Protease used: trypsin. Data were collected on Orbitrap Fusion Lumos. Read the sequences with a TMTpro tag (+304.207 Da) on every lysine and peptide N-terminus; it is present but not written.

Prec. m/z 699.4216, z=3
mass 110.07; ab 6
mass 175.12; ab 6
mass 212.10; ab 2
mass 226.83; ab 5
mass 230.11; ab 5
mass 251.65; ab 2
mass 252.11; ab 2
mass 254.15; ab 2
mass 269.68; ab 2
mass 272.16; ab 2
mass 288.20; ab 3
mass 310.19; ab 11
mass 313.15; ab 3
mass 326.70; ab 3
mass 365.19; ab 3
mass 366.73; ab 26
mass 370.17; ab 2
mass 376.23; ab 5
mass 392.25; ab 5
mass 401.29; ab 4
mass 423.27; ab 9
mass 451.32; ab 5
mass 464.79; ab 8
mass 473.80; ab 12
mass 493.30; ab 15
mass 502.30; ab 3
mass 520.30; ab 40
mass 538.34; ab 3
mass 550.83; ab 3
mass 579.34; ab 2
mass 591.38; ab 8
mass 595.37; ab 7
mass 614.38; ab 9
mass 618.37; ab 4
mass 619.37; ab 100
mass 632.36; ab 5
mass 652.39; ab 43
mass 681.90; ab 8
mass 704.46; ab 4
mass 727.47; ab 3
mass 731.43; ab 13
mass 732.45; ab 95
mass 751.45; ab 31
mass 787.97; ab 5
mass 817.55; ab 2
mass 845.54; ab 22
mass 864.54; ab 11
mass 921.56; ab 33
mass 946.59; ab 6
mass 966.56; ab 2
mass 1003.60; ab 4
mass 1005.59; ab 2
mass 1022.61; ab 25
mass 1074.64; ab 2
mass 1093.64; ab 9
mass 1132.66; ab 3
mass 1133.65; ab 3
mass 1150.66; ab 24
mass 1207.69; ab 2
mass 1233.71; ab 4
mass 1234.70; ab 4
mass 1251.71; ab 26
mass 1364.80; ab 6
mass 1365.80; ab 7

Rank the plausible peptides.
SQVLITGATGLVGGHLLR
Confidence in the match: 99%

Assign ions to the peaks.
175.12 [y1] | 288.20 [y2] | 401.29 [y3] | 538.34 [y4] | 269.68 [y4²⁺] | 595.37 [y5] | 652.39 [y6] | 326.70 [y6²⁺] | 751.45 [y7] | 376.23 [y7²⁺] | 864.54 [y8] | 921.56 [y9] | 1022.61 [y10] | 1093.64 [y11] | 1150.66 [y12] | 1251.71 [y13] | 1364.80 [y14] | 392.25 [b1] | 520.30 [b2] | 619.37 [b3] | 732.45 [b4] | 845.54 [b5] | 946.59 [b6] | 1003.60 [b7] | 1074.64 [b8] | 1005.59 [y10-NH3] | 1132.66 [y12-H2O] | 1233.71 [y13-H2O] | 591.38 [a3] | 704.46 [a4] | 817.55 [a5] | 212.10 [TGA-H2O internal] | 230.11 [TGA internal] | 252.11 [GGH internal] | 254.15 [ITG-H2O internal] | 272.16 [ITG internal] | 365.19 [GGHL internal] | 110.07 [immonium H] | 1234.70 [y13-H2O isotope] | 1365.80 [y14 isotope]

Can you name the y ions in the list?
y1, y2, y3, y4, y5, y6, y7, y8, y9, y10, y11, y12, y13 and y14.

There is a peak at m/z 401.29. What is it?
The ion at m/z 401.29 is y3, corresponding to the last 3 residues (LLR), charge 1+.

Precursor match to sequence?
The expected m/z is 699.4219, making the error -0.4 ppm.